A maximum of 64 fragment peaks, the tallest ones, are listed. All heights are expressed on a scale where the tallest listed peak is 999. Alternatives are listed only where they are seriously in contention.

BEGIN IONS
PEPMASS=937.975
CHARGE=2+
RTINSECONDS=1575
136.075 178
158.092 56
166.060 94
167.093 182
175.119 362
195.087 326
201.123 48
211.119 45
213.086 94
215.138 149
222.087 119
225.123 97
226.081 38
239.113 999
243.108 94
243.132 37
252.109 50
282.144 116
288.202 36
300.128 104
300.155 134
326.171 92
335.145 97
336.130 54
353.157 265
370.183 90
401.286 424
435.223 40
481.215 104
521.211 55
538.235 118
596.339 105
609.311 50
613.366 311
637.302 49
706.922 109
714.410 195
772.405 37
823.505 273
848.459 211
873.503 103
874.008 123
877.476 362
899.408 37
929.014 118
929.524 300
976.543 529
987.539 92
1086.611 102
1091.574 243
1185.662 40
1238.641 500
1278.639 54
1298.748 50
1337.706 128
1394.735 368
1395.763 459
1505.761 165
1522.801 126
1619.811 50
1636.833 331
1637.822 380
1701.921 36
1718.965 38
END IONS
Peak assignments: y1 at 175.119, y2 at 288.202, y3 at 401.286, y5 at 613.366, y6 at 714.410, y7 at 877.476, y8 at 976.543, y9 at 1091.574, y10 at 1238.641, y11 at 1337.706, y12 at 1394.735, y13 at 1522.801, y14 at 1636.833, b2 at 239.113, b3 at 353.157, b4 at 481.215, b5 at 538.235, b6 at 637.302, b8 at 899.408, y1-NH3 at 158.092, y5-NH3 at 596.339, y13-NH3 at 1505.761, y14-NH3 at 1619.811, b3-H2O at 335.145, b3-NH3 at 336.130, b5-NH3 at 521.211, a2 at 211.119, a6 at 609.311, internal PD at 213.086, internal NQ at 243.108, internal HN at 252.109, internal NQG at 300.128, internal PDI at 326.171, imm Y at 136.075
ID: THNQGVFDVYTPDILR (confident)
Calculated mass: 1873.9323 Da | Intensity explained: 63% | Bonds covered: 13 of 15 | Residues the ladder does not order: T1-H2, P12-D13

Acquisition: Peptides were generated by digestion with trypsin. Fragmentation type: HCD.